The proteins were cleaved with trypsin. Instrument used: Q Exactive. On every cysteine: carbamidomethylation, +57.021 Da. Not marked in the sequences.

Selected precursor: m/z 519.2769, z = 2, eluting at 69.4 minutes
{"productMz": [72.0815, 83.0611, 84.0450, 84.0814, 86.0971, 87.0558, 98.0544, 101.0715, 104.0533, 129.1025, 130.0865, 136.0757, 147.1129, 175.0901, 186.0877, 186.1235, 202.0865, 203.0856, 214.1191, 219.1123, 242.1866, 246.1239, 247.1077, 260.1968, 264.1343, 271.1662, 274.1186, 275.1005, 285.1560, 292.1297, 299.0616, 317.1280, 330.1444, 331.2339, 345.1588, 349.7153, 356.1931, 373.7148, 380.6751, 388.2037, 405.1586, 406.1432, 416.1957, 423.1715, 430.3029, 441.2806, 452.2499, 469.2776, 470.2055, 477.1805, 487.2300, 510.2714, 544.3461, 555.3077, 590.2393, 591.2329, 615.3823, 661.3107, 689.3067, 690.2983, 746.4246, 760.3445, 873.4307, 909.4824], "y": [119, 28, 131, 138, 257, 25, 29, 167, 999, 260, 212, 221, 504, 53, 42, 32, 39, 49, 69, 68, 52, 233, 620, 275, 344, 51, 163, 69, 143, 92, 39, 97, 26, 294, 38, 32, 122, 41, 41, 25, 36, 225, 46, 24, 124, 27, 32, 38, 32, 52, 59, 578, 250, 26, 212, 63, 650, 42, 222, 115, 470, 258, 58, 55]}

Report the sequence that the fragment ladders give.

With m/z 519.2769 and charge 2+, the precursor has a neutral mass of 1036.539 Da.

y ions read from the C-terminal end; the starting point is water plus a proton (19.018):
y1 147.1129: +128.0951 = K
y2 260.1968: +113.0839 = L/I
y3 331.2339: +71.0371 = A
y4 430.3029: +99.0690 = V
y5 544.3461: +114.0432 = N
y6 615.3823: +71.0362 = A
y7 746.4246: +131.0423 = M
y8 909.4824: +163.0578 = Y
Remainder from the last y ion to MH+: 128.06 = Q

From a start of one proton (1.007), the b ions read from the N-terminal end:
b2 292.1297: +291.1224 = a gap (could be Q + Y, in either order)
b3 423.1715: +131.0418 = M

The assignment is QYMANVALK, and calculation gives its mass as 1036.538 Da. The mass differences alone cannot distinguish L from I.

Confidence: 0.99
Marked peaks:
72.0815: imm V
84.0450: imm Q-17
84.0814: imm K-17
86.0971: imm L/I
87.0558: imm N
101.0715: a1
104.0533: imm M
129.1025: y1-18
130.0865: y1-17
136.0757: imm Y
147.1129: y1
175.0901: MA-28 internal
186.0877: AN internal
186.1235: NV-28 internal
203.0856: MA internal
214.1191: NV internal
242.1866: y2-18
260.1968: y2
264.1343: a2
274.1186: b2-18
275.1005: b2-17
285.1560: ANV internal
292.1297: b2
317.1280: MAN internal
331.2339: y3
356.1931: ANVA internal
373.7148: y7^2
405.1586: b3-18
406.1432: b3-17
416.1957: MANV internal
423.1715: b3
430.3029: y4
477.1805: b4-17
510.2714: prec-18^2
544.3461: y5
590.2393: b5-18
615.3823: y6
689.3067: b6-18
690.2983: b6-17
746.4246: y7
760.3445: b7-18
873.4307: b8-18
909.4824: y8